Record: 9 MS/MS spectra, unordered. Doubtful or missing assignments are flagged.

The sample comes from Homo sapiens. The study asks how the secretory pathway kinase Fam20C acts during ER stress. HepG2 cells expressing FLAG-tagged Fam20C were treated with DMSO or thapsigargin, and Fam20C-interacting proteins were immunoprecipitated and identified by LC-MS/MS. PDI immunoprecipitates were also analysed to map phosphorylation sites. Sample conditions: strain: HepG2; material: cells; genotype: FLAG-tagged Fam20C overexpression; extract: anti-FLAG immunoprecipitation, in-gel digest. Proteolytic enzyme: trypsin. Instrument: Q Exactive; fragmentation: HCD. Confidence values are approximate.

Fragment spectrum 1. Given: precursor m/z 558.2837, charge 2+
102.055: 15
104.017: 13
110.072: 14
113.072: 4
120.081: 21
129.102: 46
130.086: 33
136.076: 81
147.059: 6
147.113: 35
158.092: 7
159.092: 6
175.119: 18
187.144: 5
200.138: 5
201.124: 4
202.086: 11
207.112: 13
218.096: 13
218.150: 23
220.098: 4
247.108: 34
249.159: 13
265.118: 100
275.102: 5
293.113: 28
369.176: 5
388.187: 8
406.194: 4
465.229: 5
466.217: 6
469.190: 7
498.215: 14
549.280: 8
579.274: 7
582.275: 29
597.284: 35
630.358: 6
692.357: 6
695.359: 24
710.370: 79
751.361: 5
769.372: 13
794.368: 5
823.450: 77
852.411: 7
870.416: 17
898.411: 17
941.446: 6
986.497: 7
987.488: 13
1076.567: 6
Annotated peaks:
  147.113 y1 +K
  218.150 y2 +A
  369.176 y3 +E[Cation:Na]
  498.215 y4 +E
  597.284 y5 +V
  710.370 y6 +L
  823.450 y7 +I
  293.113 b2 +EY
  406.194 b3 +I
  898.411 b7
  129.102 y1-H2O
  130.086 y1-NH3
  200.138 y2-H2O
  201.124 y2-NH3
  579.274 y5-H2O
  692.357 y6-H2O
  275.102 b2-H2O
  388.187 b3-H2O
  102.055 a1
  265.118 a2
  870.416 a7
  549.280 prec-H2O^2
  136.076 imm Y
Proposed peptides:
1. EYILVEEAK plus a sodium ion in place of a proton (+21.982 Da), site not determined (90%)

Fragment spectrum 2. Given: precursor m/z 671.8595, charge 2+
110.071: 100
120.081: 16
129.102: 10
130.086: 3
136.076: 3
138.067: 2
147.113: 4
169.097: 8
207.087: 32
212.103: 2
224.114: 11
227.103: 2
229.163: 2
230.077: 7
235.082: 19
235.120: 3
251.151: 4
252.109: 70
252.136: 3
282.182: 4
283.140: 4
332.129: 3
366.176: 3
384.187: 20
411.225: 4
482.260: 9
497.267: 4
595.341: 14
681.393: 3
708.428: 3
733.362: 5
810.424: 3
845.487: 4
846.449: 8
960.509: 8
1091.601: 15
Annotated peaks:
  384.187 y3 +HDL
  497.267 y4 +L
  681.393 y6 +AL
  810.424 y7 +E
  1091.601 y10 +PAI
  252.109 b2 +HN
  733.362 b7
  846.449 b8 +L
  366.176 y3-H2O
  235.082 b2-NH3
  332.129 b3-NH3
  224.114 a2
  169.097 int. PA
  212.103 int. NP
  251.151 int. LH
  282.182 int. PAI
  283.140 int. NPA
  411.225 int. PAIE
  482.260 int. PAIEA
  595.341 int. PAIEAL
  110.071 imm H
Proposed peptides:
1. HNPAIEALLHDL (99%)

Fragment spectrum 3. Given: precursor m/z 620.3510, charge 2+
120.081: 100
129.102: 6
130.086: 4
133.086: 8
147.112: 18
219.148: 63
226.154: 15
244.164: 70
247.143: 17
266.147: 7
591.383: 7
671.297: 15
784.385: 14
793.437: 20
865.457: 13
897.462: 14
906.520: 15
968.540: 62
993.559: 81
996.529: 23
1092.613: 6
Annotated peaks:
  147.112 y1 +K
  244.164 y2 +P
  793.437 y7
  906.520 y8 +I
  993.559 y9 +S
  1092.613 y10 +V
  247.143 b2 +FV
  671.297 b6
  784.385 b7 +L
  897.462 b8 +L
  996.529 b9 +V
  129.102 y1-H2O
  130.086 y1-NH3
  226.154 y2-H2O
  219.148 a2
  968.540 a9
  120.081 imm F
Proposed peptides:
1. FVSISDLLVPK + a sodium ion in place of a proton (+21.982 Da) (site open) (90%)

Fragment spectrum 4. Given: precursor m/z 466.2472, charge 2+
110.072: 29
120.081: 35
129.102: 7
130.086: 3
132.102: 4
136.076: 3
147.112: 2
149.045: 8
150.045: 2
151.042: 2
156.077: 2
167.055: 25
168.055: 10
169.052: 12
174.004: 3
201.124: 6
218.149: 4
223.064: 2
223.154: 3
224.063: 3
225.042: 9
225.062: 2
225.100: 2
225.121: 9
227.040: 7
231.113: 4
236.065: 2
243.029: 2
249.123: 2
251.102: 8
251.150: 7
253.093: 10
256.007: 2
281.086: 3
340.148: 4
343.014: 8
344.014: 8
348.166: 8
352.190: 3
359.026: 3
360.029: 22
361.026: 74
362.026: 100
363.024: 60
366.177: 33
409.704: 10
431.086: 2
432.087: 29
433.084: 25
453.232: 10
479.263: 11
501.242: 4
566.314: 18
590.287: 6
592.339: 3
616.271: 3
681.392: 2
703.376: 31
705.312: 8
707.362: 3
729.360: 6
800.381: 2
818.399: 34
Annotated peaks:
  132.102 y1 +L
  340.148 y3 +D[Cation:Na]A
  453.232 y4 +L
  566.314 y5 +I
  703.376 y6 +H
  352.190 y6^2
  818.399 y7 +D
  409.704 y7^2
  366.177 b3 +IDH
  479.263 b4 +I
  592.339 b5 +L
  729.360 b6 +D[Cation:Na]
  800.381 b7 +A
  348.166 b3-H2O
  201.124 a2
  501.242 int. HILD[Cation:Na]
  110.072 imm H
Proposed peptides:
1. IDHILDAL and a sodium ion in place of a proton (+21.982 Da), position not fixed by the fragments (90%)

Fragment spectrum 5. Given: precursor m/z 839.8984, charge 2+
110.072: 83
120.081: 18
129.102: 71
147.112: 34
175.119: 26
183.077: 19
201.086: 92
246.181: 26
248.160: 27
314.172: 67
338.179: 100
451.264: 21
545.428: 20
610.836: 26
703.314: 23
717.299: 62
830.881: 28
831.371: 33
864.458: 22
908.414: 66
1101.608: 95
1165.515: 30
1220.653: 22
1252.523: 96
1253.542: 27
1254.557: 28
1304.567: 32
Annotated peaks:
  147.112 y1 +K
  246.181 y2 +V
  1165.515 y11
  1252.523 y12 +S
  201.086 b2 +EA
  314.172 b3 +L
  1304.567 b13
  717.299 b14^2 +E
  129.102 y1-H2O
  183.077 b2-H2O
  830.881 prec-H2O^2
  831.371 prec-NH3^2
  110.072 imm H
Proposed peptides:
1. EALLSSAVDHGSDEVK plus a sodium ion in place of a proton (+21.982 Da), site not determined (40%)

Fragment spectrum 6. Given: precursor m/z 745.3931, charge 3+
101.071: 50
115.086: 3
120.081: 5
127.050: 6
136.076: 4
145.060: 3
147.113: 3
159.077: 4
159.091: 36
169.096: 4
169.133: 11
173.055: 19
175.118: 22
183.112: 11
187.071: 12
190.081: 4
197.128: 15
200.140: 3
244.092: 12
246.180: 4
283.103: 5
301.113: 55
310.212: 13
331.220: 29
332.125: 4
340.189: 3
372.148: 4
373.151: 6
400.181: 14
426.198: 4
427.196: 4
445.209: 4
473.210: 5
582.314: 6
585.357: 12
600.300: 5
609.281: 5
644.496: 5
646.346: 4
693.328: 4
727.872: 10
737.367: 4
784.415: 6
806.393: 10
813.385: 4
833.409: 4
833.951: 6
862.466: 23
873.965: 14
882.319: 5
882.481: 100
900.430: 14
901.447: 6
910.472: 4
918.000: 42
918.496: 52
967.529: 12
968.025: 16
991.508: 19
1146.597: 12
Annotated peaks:
  175.118 y1 +R
  331.220 y2 +R
  582.314 y9^2
  646.346 y10^2 +Q
  727.872 y11^2 +Y
  784.415 y12^2 +L
  833.951 y13^2 +V
  882.481 y14^2 +P
  918.000 y15^2 +A
  967.529 y16^2 +V
  173.055 b2 +GD
  301.113 b3 +Q
  400.181 b4 +V
  1146.597 y9-NH3
  873.965 y14-NH3^2
  283.103 b3-H2O
  145.060 a2
  169.096 int. AP
  169.133 int. PV-CO
  197.128 int. PV
  244.092 int. DQ
  310.212 int. PVL
  101.071 imm Q
  136.076 imm Y
  918.496 y15^2 iso1
  968.025 y16^2 iso1
Proposed peptides:
1. GDQVAPVLYQPH[Carbamidomethyl]LEALDRR (40%)
2. GDQVAPVLYQPHLEALD[Carbamidomethyl]RR (20%)
3. GDQVAPVLYQPHLE[Carbamidomethyl]ALDRR (15%)

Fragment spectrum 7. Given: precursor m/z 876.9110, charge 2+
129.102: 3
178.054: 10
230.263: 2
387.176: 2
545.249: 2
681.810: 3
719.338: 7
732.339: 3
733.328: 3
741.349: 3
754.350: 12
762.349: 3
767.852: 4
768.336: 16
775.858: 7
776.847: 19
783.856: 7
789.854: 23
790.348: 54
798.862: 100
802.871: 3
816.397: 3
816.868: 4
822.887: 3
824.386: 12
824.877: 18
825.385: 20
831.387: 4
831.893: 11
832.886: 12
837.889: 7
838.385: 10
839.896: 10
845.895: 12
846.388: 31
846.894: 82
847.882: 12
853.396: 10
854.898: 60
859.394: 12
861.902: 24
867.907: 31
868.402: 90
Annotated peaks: -
Proposed peptides: no confident match

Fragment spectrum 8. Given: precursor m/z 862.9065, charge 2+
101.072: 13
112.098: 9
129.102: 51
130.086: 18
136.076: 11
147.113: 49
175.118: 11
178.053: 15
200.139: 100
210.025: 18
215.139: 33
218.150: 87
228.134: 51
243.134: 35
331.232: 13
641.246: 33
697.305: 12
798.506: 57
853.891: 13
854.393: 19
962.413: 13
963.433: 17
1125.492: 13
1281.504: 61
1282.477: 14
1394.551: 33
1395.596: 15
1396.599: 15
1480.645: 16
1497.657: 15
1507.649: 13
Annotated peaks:
  147.113 y1 +K
  218.150 y2 +A
  331.232 y3 +I
  1497.657 y13
  228.134 b2 +NL
  1281.504 b11
  1507.649 b13 +LI
  129.102 y1-H2O
  130.086 y1-NH3
  1480.645 y13-NH3
  200.139 a2
  853.891 prec-H2O^2
  854.393 prec-NH3^2
  215.139 int. LT
  101.072 imm Q
Proposed peptides:
1. NLTEDNSQNQDLIAK with a sodium ion in place of a proton (+21.982 Da); the site is not settled (40%)

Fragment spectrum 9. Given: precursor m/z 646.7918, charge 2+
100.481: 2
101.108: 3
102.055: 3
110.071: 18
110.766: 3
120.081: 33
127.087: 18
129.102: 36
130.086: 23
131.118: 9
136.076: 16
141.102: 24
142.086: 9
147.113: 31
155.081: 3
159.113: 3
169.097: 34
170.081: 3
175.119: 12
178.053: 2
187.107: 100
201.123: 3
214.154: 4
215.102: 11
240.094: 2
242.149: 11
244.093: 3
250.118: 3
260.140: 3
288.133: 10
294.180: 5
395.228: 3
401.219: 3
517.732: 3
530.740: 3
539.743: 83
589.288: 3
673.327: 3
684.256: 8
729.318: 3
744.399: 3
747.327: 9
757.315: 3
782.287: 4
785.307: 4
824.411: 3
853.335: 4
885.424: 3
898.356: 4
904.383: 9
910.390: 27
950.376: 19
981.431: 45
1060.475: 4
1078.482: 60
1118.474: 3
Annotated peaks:
  147.113 y1 +K
  294.180 y2 +F
  395.228 y3 +T
  747.327 y6 +SQD[Cation:Na]
  910.390 y7 +Y
  981.431 y8 +A
  1078.482 y9 +P
  539.743 y9^2
  215.102 b2 +DV
  898.356 b8
  129.102 y1-H2O
  130.086 y1-NH3
  729.318 y6-H2O
  1060.475 y9-H2O
  530.740 y9-H2O^2
  187.107 a2
  141.102 int. PA-CO
  169.097 int. PA
  684.256 int. PAYSQD[Cation:Na]
  101.108 imm K
  120.081 imm F
  136.076 imm Y
Proposed peptides:
1. DVPAYSQDTFK and a sodium ion in place of a proton (+21.982 Da), position not fixed by the fragments (90%)